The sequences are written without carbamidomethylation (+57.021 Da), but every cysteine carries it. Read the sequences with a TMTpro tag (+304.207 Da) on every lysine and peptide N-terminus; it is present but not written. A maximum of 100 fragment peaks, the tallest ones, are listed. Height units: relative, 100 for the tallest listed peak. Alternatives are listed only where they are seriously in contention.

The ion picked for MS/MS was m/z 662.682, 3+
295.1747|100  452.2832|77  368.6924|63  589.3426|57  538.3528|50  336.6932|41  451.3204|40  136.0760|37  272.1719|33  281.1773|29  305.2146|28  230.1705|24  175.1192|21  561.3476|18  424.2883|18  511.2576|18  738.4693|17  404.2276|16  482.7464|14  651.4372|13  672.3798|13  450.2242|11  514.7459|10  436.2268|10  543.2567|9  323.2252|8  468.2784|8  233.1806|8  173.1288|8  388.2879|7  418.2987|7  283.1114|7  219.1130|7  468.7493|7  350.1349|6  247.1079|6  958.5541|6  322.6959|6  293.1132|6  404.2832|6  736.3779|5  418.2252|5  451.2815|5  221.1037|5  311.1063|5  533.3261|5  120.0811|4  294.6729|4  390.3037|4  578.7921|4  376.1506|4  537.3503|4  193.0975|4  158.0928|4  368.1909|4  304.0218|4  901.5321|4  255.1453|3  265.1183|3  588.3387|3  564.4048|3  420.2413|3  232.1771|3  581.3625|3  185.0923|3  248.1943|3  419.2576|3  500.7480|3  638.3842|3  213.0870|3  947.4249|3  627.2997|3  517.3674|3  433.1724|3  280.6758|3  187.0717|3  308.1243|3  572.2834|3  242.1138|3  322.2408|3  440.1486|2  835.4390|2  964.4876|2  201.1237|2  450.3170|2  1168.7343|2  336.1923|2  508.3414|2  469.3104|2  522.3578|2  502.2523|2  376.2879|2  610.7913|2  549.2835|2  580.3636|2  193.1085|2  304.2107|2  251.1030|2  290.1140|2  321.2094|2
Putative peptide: FHM(ox)YEGYSLSK, high
PTMs: oxidation on M3
Calculated monoisotopic mass: 1985.0214 Da
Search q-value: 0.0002
Precursor neutral mass: 1985.024 Da
Peak annotations:
- 295.17: b_2^2+
- 452.28: b_1
- 368.69: b_3^2+
- 589.34: b_2
- 538.35: y_2
- 451.32: y_1
- 136.08: immonium Y
- 305.21: intact tag
- 561.35: a_2
- 424.29: a_1
- 738.47: y_4
- 651.44: y_3
- 672.38: b_3-64
- 450.22: b_4^2+
- 514.75: b_5^2+
- 543.26: b_6^2+
- 173.13: internal SL-28
- 283.11: internal M(ox)Y-28
- 350.13: internal YEG
- 958.55: y_6
- 293.11: internal YE
- 736.38: b_3
- 311.11: internal M(ox)Y
- 120.08: immonium F
- 901.53: y_5
- 265.12: internal YE-28
- 187.07: internal EG
- 308.12: internal GYS
- 440.15: internal M(ox)YE
- 835.44: b_4-64
- 964.49: b_5-64
- 201.12: internal SL
- 251.10: internal YS
- 290.11: internal GYS-18

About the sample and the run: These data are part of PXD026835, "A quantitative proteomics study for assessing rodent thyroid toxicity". The sample is from Rattus norvegicus. Sample details: strain: Wistar (RjHan:WI), male; material: liver; fraction: 1. Peptides were produced with trypsin as the protease. The instrument was Q Exactive HF, and the fragmentation method was HCD.